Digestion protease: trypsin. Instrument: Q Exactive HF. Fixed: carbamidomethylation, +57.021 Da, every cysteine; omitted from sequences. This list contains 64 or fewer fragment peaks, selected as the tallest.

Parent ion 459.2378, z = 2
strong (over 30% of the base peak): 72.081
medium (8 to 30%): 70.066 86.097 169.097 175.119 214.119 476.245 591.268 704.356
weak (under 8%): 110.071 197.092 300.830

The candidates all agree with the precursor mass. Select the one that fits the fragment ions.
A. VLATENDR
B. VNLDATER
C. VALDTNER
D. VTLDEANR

Answer: B
Series b and y, matched ions: 1 for A, 5 for B, 1 for C and 1 for D.

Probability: 99%
Interpreted peaks: 72.081 V immonium, 214.119 b2+, 476.245 y4+, 175.119 y1+, 86.097 L/I immonium, 704.356 y6+, 591.268 y5+, 197.092 b2-NH3+